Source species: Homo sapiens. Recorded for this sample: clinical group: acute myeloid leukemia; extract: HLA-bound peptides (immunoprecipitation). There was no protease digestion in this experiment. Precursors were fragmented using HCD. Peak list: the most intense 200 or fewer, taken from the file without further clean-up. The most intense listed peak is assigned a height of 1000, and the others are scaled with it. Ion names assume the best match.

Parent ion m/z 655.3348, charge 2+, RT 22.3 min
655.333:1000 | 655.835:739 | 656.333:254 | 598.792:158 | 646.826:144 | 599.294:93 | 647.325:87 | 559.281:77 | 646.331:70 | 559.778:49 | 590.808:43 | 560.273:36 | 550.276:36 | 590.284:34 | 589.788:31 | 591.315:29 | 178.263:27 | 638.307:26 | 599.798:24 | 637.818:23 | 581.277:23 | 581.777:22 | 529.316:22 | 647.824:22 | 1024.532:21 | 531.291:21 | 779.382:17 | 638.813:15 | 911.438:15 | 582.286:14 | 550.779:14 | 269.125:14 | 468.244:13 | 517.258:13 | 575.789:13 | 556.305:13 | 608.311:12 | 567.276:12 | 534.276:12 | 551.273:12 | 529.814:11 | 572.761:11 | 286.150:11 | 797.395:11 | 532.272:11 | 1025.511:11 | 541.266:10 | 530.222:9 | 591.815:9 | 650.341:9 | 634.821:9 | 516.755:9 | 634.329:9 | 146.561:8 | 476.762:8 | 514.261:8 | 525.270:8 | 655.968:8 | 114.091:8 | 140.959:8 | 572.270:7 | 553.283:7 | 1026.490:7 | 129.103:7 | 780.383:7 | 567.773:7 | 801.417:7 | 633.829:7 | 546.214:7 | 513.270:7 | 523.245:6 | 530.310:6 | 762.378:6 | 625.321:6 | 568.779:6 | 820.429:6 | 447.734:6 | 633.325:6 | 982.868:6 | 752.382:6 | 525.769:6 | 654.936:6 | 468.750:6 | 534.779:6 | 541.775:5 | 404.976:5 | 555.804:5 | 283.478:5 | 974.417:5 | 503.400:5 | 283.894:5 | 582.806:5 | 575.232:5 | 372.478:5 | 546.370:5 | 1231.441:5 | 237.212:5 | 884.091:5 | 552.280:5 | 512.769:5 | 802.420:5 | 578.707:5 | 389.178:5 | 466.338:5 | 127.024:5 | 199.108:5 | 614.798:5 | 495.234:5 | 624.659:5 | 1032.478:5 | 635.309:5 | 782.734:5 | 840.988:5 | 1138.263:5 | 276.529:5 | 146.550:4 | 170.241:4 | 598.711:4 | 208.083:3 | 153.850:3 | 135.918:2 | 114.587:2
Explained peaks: 114.091 is y1-H2O+ | 269.125 is b2-NH3+ | 286.150 is b2+ | 468.244 is b7++ | 468.750 is b7++ M+1 | 512.769 is y8++ | 513.270 is b4+ | 514.261 is y4-NH3+ | 516.755 is b8-NH3++ | 525.270 is b8++ | 525.769 is b8++ M+1 | 531.291 is y4+ | 581.277 is b9-NH3++ | 581.777 is b9-NH3++ M+1 | 589.788 is b9++ | 590.808 is y9++ | 591.315 is y9++ M+1 | 591.815 is y9++ M+2 | 633.325 is b5-NH3+ | 646.331 is prec-H2O++ | 646.826 is prec-NH3++ | 647.325 is prec-NH3++ M+1 | 647.824 is prec-NH3++ M+2 | 650.341 is b5+ | 655.333 is prec++ | 655.835 is prec++ M+1 | 656.333 is prec++ M+2 | 779.382 is b6+ | 780.383 is b6+ M+1 | 797.395 is y6+ | 911.438 is y7+ | 1024.532 is y8+
Sequence: ERINHERNEL (confident)
Modifications: none | Formula: C53H88N20O19 | Theoretical neutral mass: 1308.6535 Da | Matched intensity: 70% | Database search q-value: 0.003 | From protein: Kinetochore protein NDC80 homolog (NDC80, O14777) | Measured neutral mass: 1308.655 Da